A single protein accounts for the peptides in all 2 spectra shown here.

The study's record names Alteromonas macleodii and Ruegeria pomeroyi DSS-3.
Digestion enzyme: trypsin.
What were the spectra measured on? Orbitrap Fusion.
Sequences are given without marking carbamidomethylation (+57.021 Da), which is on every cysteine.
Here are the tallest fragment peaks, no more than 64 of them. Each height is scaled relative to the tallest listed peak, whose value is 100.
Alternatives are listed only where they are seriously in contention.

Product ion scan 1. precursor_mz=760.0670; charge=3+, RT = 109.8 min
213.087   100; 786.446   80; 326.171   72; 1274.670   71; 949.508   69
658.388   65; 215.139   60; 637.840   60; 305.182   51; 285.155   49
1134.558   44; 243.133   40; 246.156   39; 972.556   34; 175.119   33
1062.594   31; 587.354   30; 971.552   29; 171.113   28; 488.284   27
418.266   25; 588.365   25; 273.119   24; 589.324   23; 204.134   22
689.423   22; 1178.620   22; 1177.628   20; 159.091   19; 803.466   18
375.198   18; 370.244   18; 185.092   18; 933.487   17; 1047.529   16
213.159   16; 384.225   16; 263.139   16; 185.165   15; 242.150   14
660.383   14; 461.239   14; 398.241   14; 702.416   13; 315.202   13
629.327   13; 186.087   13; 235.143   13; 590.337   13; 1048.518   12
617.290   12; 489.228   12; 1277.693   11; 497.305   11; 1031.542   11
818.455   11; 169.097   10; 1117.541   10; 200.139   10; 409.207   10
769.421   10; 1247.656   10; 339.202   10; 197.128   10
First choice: IGNIVYVSGQISNDETGLITGK (confidence 0.99)
Ion assignments:
- y3, 305.182
- b3, 285.155
- y11, 1134.558
- b2, 171.113
- y4, 418.266
- y6, 588.365
- SGQ internal, 273.119
- y2, 204.134
- y7, 689.423
- a4, 370.244
- y9, 933.487
- y10, 1047.529
- GNIV internal, 384.225
- b6, 660.383
- b4, 398.241
- b5, 497.305
- b10, 1031.542
- y8, 818.455
- y11-NH3, 1117.541
- y12, 1247.656
Probably co-isolated: IEPDLYQAVLEAR (2+, m/z 758.90): y1 175.119, b2 243.133, y2 246.156, y3 375.198, y4 488.284, y5 587.354, y6 658.388, y7 786.446, y8 949.508, y9 1062.594, y11 1274.670

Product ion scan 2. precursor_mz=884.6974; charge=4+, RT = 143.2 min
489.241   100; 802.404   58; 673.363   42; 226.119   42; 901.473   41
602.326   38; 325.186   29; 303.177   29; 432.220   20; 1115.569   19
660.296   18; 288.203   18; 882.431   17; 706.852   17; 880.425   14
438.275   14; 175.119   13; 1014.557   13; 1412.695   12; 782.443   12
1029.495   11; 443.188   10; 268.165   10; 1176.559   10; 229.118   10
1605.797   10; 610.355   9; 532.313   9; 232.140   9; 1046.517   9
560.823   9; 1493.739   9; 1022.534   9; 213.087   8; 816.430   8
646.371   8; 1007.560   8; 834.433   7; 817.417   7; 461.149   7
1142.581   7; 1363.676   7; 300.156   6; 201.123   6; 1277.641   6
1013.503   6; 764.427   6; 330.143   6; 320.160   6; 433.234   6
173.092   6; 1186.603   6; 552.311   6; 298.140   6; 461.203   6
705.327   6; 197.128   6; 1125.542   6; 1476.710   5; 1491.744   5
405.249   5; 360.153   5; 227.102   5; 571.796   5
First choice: LTAFVNSTPDFTAQPQVINGASDFLVEALGEAGR (confidence 0.99)
Ion assignments:
- y5, 489.241
- y8, 802.404
- y7, 673.363
- QP internal, 226.119
- y9, 901.473
- y6, 602.326
- PQV internal, 325.186
- y3, 303.177
- y4, 432.220
- PDFTAQ internal, 660.296
- y1, 175.119
- y10, 1014.557
- b10-NH3, 1029.495
- b3-H2O, 268.165
- b11-NH3, 1176.559
- VE internal, 229.118
- y16, 1605.797
- b5, 532.313
- y2, 232.140
- b10, 1046.517
- b14, 1493.739
- PD internal, 213.087
- b8-H2O, 816.430
- b8, 834.433
- y13, 1363.676
- VEA internal, 300.156
- VE-CO internal, 201.123
- NGAS internal, 330.143
- TAF internal, 320.160
- TA internal, 173.092
- PQVIN internal, 552.311
- TPDF internal, 461.203
- b2-H2O, 197.128
- b14-NH3, 1476.710
- y15, 1491.744
- PDF internal, 360.153

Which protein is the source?
Endoribonuclease L-PSP family protein (SPO3730, Q5LM34, Ruegeria pomeroyi).

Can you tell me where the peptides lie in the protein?
IGNIVYVSGQISNDETGLITGK (30-51), LTAFVNSTPDFTAQPQVINGASDFLVEALGEAGR (93-126).

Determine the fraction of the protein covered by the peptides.
Coverage = 56/152 residues = 37%.